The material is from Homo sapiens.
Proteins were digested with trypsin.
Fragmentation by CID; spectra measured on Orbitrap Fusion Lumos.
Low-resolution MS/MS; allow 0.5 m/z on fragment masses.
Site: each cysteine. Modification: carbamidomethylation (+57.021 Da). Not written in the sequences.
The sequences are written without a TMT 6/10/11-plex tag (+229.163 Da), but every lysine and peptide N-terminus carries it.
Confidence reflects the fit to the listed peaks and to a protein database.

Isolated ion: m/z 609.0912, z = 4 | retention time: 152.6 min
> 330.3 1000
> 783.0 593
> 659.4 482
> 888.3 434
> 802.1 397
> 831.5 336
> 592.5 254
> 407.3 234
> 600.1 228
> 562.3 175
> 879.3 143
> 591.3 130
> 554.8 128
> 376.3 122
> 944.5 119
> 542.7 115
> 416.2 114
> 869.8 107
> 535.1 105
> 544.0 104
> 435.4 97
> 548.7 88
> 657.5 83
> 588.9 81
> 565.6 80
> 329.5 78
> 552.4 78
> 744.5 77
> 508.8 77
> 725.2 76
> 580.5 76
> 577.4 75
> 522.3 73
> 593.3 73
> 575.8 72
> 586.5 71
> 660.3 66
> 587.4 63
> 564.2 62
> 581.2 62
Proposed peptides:
#1 SLNLSSPFDLNFPLPGEK, high, 99%
Modified residues: only the fixed ones
Formula: C107[13C]8H179N23[15N]2O32
Monoisotopic mass: 2432.3357 Da
Cleavages seen: 8 of 17
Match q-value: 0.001
Organism: Homo sapiens
Specificity: one end was not made by the enzyme
Residues the ladder does not order: S1-L4, P7-N11, P13-L14, G16-E17
Peak annotations: y1 (376.3); y3 (562.3); y4 (659.4); y4++ (330.3); y6++ (435.4); y7++ (508.8); y12++ (802.1); b4 (657.5); b5 (744.5); b12++ (783.0); b14++ (888.3); b6 or b13++ (831.5); y4 M+1 (660.3)